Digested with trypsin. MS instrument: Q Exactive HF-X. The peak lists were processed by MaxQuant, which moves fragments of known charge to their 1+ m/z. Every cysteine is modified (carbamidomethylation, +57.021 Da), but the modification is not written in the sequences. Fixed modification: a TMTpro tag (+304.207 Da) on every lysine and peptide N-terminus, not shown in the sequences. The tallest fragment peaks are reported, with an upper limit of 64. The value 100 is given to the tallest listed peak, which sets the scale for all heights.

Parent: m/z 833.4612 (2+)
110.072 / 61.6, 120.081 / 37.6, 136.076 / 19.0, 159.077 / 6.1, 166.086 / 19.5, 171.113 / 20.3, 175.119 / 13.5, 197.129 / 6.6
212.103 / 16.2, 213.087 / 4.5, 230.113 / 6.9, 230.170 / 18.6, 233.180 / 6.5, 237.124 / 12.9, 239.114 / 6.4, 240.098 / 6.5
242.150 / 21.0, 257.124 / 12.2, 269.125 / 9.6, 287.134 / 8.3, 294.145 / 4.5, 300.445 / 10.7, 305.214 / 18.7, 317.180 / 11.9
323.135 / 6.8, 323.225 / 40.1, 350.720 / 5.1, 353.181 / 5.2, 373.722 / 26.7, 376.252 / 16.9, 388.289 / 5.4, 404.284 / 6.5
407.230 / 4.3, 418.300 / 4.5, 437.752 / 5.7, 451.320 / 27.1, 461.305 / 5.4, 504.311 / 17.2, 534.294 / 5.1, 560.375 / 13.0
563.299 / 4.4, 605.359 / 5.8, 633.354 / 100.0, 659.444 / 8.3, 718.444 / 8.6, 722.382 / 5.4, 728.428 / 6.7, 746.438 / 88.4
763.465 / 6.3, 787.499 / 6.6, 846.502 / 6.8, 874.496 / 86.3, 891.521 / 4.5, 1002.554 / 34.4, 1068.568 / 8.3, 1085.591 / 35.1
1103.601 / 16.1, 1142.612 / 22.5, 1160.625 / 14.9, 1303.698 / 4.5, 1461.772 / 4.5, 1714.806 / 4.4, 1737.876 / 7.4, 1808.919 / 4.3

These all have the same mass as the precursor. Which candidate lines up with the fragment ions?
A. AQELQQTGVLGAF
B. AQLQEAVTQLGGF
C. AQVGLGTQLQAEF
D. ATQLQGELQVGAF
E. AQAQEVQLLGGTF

Answer A: AQELQQTGVLGAF. Totals of matched b and y ions: 12 for A, 4 for B, 3 for C, 7 for D and 3 for E.

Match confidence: 0.99
Peak labels:
  166.086 y1
  237.124 y2
  294.145 y3
  407.230 y4
  376.252 b1
  504.311 b2
  633.354 b3
  746.438 b4
  874.496 b5
  1002.554 b6
  1103.601 b7
  1160.625 b8
  728.428 b4-H2O
  1085.591 b7-H2O
  1142.612 b8-H2O
  605.359 a3
  718.444 a4
  846.502 a5
  159.077 TG internal
  171.113 LG internal
  212.103 QT-H2O internal
  230.113 QT internal
  242.150 LQ internal
  257.124 QQ internal
  269.125 QTG-H2O internal
  287.134 QTG internal
  120.081 immonium F
  305.214 whole tag